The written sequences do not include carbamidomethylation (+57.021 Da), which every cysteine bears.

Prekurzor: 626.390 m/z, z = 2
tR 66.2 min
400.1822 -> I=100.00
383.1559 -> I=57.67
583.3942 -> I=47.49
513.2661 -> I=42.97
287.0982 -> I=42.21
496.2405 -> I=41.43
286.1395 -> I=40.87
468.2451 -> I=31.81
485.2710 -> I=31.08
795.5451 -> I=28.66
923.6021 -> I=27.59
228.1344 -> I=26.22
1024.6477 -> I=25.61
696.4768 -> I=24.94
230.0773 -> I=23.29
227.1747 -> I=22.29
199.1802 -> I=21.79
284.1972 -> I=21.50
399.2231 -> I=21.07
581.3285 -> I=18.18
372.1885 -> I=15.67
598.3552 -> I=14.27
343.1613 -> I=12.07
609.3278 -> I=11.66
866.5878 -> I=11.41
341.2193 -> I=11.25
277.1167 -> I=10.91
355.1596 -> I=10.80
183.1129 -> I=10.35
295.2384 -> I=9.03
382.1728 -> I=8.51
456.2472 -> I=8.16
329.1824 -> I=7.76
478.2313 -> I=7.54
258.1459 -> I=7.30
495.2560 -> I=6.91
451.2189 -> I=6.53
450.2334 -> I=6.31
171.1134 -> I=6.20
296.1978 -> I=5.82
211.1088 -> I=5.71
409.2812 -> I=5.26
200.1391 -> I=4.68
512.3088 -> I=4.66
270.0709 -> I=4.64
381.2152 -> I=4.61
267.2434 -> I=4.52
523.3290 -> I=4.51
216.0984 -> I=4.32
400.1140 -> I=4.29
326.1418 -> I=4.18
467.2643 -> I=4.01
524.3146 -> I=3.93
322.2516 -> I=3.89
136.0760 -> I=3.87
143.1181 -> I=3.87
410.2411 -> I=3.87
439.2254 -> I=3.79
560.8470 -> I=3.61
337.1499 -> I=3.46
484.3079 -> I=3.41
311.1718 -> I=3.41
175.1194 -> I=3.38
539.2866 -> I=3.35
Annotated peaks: 175.1194 is y1 | 200.1391 is a2 | 211.1088 is b2-NH3 | 228.1344 is b2 | 284.1972 is int. AVI | 311.1718 is b3-H2O | 329.1824 is b3 | 341.2193 is int. GAVI | 409.2812 is int. VIPV | 439.2254 is b5-H2O | 539.2866 is b6-NH3 | 560.8470 is y11-H2O^2 | 583.3942 is y5 | 696.4768 is y6 | 795.5451 is y7 | 866.5878 is y8 | 923.6021 is y9 | 1024.6477 is y10
Possible sequences:
  LNTGAVIPVLVR: 99%
Chemical formula: C57H102N16O15
Calculated mass: 1250.7711 Da
Matched intensity: 27%
Backbone bonds with an ion: 7 of 11
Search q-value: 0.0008
Neutral mass: 1250.765 Da
Stretches of unproven order: L1-N2, P8-V11

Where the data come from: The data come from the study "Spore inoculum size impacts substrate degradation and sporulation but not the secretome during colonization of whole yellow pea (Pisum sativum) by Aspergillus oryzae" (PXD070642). The study's record names Lathyrus oleraceus and Aspergillus oryzae RIB40. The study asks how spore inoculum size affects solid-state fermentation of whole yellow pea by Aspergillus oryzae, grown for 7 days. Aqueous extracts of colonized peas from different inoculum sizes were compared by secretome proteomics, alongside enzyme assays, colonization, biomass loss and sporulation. Sample details: material: aqueous extract of colonized pea; time: 7 days; medium: whole yellow pea (solid-state fermentation). The protease used was trypsin. Data acquired on Orbitrap Exploris 480.